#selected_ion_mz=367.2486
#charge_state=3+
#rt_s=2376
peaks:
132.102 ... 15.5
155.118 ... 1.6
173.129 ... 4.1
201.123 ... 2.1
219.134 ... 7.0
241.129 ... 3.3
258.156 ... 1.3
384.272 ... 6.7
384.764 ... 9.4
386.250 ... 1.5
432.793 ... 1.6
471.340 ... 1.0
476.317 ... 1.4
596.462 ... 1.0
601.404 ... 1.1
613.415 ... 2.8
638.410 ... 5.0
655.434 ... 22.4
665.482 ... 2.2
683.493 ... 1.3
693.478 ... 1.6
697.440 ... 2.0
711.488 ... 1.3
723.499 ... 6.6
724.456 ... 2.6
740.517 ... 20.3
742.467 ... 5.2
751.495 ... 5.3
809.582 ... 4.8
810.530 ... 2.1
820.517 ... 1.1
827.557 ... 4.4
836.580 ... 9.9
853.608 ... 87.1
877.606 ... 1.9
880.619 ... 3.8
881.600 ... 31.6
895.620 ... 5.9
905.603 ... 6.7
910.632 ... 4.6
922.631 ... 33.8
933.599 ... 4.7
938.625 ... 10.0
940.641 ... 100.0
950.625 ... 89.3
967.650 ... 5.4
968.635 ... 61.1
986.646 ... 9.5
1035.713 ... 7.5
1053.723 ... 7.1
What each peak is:
y(1)	132.102
y(2)-18	201.123
y(2)	219.134
b(2)-17	241.129
b(2)	258.156
b(6)^2+	384.764
b(3)	386.250
b(7)-17^2+	432.793
y(5)	601.404
b(5)-17	638.410
b(5)	655.434
b(6)-17	751.495
a(7)	853.608
b(7)	881.600
a(8)	940.641
b(8)-18	950.625
b(8)	968.635
Ranked matches:
#1 TRKIRLLSL, probability 0.99
Mods: none
Share of listed intensity explained: 71%
Bonds covered: 7 of 8
Protein: Ubiquitin carboxyl-terminal hydrolase 48 (USP48, Q86UV5)
Position in protein: 280-288
Organism: Homo sapiens
Observed mass: 1098.724 Da
Order not fixed by the main ion series: T1-R2

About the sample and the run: Sample source (organism): Homo sapiens. Recorded for this sample: strain: C8166; material: T cell line cells; treatment: uninfected; extract: HLA class I-bound peptides (W6/32 immunoprecipitation). Which protease was used? None; the peptides were measured undigested. Analysis was carried out on Orbitrap Fusion Lumos.